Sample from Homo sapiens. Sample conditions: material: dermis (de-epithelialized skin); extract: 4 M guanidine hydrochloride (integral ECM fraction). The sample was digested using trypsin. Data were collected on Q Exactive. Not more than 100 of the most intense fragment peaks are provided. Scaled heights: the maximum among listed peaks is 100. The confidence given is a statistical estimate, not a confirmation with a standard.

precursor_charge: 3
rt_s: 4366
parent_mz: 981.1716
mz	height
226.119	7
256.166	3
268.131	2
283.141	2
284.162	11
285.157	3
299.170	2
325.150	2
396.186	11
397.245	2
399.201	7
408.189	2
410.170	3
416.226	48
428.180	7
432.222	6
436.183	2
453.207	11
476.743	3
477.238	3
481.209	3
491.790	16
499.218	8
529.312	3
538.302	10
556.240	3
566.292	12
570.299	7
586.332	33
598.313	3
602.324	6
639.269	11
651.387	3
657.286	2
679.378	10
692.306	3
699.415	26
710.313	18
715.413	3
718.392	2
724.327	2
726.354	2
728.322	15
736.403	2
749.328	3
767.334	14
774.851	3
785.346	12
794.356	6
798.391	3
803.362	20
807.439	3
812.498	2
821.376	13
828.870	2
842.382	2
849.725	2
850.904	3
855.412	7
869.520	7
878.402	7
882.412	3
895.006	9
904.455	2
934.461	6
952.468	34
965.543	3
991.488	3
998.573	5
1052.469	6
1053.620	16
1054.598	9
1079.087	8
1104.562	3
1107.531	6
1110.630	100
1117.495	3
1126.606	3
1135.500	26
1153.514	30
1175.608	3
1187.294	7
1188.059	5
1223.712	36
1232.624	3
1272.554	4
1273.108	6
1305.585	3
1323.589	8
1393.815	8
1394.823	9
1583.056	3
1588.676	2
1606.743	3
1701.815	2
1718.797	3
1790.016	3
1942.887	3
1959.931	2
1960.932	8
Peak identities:
ion	m/z
y4	416.226
y5 +L	529.312
y6 +G	586.332
y7 +L	699.415
y8 +I	812.498
y9 +G	869.520
y10++ +P(ox)	491.790
y11 +A	1053.620
y12 +G	1110.630
y13 +L	1223.712
y15 +GL	1393.815
y19++	895.006
y23++	1079.087
b5	428.180
b6 +A	499.218
b7 +G	556.240
b8 +T	657.286
b9 +A	728.322
b10 +G	785.346
b13 +PP(ox)G	1052.469
b14 +T	1153.514
b16 +P(ox)G	1323.589
b20	1718.797
b23 +LGA	1959.931
y4-NH3	399.201
y6-NH3++	285.157
y10-NH3	965.543
b5-H2O	410.170
b6-H2O	481.209
b8-H2O	639.269
b9-H2O	710.313
b10-H2O	767.334
b14-H2O	1135.500
b16-H2O	1305.585
b19-NH3	1588.676
int(PQ)	226.119
int(GPP(ox))	268.131
int(GPQ)	283.141
int(P(ox)GI)	284.162
int(QGL)	299.170
int(GPP(ox)G)	325.150
int(P(ox)GPQ)	396.186
int(P(ox)GIL)	397.245
int(P(ox)GPQG)	453.207
int(P(ox)GPQGL)	566.292
y15 13C	1394.823
Rank 1: GPSGEAGTAGPP(ox)GTP(ox)GPQGLLGAP(ox)GILGLPGSR, more likely than not, 70%
Observed mass: 2940.493 Da